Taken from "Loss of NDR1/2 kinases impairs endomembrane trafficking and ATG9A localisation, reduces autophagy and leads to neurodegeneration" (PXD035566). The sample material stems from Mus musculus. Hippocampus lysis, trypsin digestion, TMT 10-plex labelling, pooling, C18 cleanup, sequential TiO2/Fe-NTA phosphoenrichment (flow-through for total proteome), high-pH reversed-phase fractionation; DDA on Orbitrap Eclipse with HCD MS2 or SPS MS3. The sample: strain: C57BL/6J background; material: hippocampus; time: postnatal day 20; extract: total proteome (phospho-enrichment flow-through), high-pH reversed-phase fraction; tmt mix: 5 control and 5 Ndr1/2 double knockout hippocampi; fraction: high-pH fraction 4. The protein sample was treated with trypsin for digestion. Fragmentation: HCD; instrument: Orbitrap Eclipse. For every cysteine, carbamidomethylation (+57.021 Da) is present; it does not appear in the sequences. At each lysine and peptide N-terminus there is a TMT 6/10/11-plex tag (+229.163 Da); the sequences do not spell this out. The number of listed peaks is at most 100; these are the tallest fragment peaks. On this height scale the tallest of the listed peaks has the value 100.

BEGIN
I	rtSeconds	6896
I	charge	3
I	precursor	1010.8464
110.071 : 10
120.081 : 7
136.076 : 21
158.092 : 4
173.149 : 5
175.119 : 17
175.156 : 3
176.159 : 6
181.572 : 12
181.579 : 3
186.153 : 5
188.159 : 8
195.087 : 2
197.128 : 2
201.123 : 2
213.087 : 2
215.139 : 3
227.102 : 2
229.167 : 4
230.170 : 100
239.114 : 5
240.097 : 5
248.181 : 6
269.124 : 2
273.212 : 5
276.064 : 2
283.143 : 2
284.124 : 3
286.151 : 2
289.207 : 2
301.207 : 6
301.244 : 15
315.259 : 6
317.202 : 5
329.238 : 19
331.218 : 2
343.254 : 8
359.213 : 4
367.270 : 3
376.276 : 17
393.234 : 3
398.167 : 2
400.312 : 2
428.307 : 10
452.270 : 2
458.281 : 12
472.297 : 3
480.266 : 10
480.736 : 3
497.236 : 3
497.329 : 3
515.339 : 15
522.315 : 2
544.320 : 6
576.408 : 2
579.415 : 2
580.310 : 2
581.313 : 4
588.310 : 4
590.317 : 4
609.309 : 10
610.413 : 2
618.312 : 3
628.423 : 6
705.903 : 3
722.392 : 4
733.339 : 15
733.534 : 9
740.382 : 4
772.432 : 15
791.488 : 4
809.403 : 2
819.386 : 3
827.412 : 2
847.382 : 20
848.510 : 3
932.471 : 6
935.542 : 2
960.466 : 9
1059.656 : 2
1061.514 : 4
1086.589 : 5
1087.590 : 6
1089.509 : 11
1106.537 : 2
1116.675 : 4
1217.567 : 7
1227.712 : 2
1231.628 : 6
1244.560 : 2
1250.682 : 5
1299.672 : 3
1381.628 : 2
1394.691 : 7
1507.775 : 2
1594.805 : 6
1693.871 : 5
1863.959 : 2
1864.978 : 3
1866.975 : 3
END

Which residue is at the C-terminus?
The residue is lysine (K).

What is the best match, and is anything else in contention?
IDCDNLEQYFMQQGGGPDKK (99%)

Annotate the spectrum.
120.081 → F immonium
136.076 → Y immonium
230.170 → cleaved tag
269.124 → int GGGP
315.259 → a1+
343.254 → b1+
367.270 → y2++
376.276 → y1+
458.281 → b2+
590.317 → a3+
618.312 → b3+
733.339 → b4+
733.534 → y2+
819.386 → a5+
847.382 → b5+
932.471 → a6+
960.466 → b6+
1059.656 → y6+
1061.514 → a7+
1089.509 → b7+
1116.675 → y7+
1217.567 → b8+
1227.712 → y8-NH3+
Probably mixed in: VVSIYGSSIDVELQQR [z=2] - y1+ 175.119, b2+ 428.307, b3+ 515.339, y4+ 544.320, b4+ 628.423, y6+ 772.432, b5+ 791.488, b6+ 848.510, b7+ 935.542, y11+ 1231.628, b10+ 1250.682, y12+ 1394.691, y13+ 1507.775, y14+ 1594.805, y15+ 1693.871